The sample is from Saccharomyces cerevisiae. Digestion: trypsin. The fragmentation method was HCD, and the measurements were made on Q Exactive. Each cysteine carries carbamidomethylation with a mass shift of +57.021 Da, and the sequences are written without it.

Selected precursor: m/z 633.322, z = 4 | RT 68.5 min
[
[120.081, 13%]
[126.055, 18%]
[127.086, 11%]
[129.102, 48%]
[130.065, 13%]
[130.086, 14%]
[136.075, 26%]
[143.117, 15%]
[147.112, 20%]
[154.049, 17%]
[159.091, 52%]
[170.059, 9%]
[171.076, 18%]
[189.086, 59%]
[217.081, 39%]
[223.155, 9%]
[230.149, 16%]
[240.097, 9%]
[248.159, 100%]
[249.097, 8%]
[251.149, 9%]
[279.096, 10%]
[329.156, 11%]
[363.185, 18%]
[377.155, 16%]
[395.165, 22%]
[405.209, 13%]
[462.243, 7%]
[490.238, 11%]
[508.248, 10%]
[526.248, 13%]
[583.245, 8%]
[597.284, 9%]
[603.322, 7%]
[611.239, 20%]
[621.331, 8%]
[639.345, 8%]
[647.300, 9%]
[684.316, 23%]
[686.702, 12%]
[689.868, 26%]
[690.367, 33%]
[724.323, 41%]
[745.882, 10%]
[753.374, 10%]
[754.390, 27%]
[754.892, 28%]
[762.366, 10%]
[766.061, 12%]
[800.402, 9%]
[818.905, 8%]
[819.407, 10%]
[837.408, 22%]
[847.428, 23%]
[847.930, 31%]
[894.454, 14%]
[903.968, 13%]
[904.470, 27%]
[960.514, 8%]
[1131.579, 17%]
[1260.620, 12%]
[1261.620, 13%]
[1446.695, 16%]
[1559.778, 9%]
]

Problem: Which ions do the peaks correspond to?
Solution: 147.112 (y1) | 248.159 (y2) | 363.185 (y3) | 526.248 (y4) | 597.284 (y5) | 684.316 (y6) | 894.454 (y8) | 639.345 (y11^2) | 689.868 (y12^2) | 754.390 (y13^2) | 847.428 (y14^2) | 903.968 (y15^2) | 960.514 (y16^2) | 217.081 (b2) | 611.239 (b5) | 724.323 (b6) | 837.408 (b7) | 762.366 (b12^2) | 818.905 (b13^2) | 129.102 (y1-H2O) | 130.086 (y1-NH3) | 230.149 (y2-H2O) | 745.882 (y13-NH3^2) | 189.086 (a2) | 583.245 (a5) | 223.155 (int HL-CO) | 251.149 (int HL) | 279.096 (int YD) | 377.155 (int EQH-H2O) | 395.165 (int EQH) | 508.248 (int EQHL) | 647.300 (int PLSAYD) | 136.075 (imm(Y)) | 159.091 (imm(W)) | 690.367 (y12^2 iso1) | 754.892 (y13^2 iso1) | 819.407 (b13^2 iso1) | 847.930 (y14^2 iso1) | 904.470 (y15^2 iso1)

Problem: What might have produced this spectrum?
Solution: SEEQHLLWETNRLPLSAYDTK (almost certain)

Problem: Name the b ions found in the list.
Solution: b2, b5, b6, b7, b12 and b13.

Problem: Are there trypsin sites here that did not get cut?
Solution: 1 left uncut: after R12.

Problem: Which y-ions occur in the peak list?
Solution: y1, y2, y3, y4, y5, y6, y8, y11, y12, y13, y14, y15 and y16.

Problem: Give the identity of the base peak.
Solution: The m/z 248.159 peak is y2, meaning the last 2 residues (TK), charge 1+.